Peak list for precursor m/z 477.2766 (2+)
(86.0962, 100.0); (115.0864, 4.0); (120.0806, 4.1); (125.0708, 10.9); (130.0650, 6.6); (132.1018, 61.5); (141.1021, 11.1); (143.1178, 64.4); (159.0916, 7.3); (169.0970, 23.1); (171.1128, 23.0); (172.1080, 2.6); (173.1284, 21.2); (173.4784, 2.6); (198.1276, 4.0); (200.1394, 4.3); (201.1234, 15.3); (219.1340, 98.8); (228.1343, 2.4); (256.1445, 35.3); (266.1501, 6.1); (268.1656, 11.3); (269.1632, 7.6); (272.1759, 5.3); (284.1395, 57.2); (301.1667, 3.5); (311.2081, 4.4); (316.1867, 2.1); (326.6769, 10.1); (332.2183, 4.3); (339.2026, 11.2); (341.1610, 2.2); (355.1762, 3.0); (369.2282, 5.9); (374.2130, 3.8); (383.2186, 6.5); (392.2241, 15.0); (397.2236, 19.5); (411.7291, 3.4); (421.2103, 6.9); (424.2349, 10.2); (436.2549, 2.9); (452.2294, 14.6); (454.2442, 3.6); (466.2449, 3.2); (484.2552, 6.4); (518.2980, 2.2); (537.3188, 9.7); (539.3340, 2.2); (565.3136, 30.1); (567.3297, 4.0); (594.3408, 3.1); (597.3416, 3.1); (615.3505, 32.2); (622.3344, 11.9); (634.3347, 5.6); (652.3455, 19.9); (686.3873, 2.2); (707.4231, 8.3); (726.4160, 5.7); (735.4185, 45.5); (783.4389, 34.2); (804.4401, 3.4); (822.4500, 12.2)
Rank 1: GLPAPWISL
Reliability: almost certain
Chemical formula: C47H72N10O11 | Error: +0.5 ppm | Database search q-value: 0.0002 | From protein: IgG receptor FcRn large subunit p51 (FCGRT, P55899) | Organism: Homo sapiens | Neutral mass: 952.539 Da | Residues the ladder does not order: G1-L2
Assignments:
132.1018: y1
219.1340: y2
332.2183: y3
518.2980: y4
615.3505: y5
686.3873: y6
783.4389: y7
171.1128: b2
268.1656: b3
339.2026: b4
436.2549: b5
622.3344: b6
735.4185: b7
822.4500: b8
201.1234: y2-H2O
597.3416: y5-H2O
804.4401: b8-H2O
143.1178: a2
311.2081: a4
594.3408: a6
707.4231: a7
141.1021: int PA-CO
169.0970: int PA
256.1445: int PW-CO
266.1501: int PAP
284.1395: int PW
355.1762: int APW
397.2236: int PWI
452.2294: int PAPW
484.2552: int PWIS
565.3136: int PAPWI
652.3455: int PAPWIS
86.0962: imm. L/I
159.0916: imm. W

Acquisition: Origin (species): Homo sapiens. Experimental condition: run type: fraction series; strain: SK-N-MC expressing HLA-A*02:01; material: cells; health: Ewing sarcoma; treatment: interferon gamma; dose: 100 IU/mL; time: 24 h; extract: HLA class I peptides (bb7.2 immunoprecipitation); fraction: 9. A protease was not used on the sample before the peptides were measured. MS2 spectra: HCD, acquired on Orbitrap Fusion.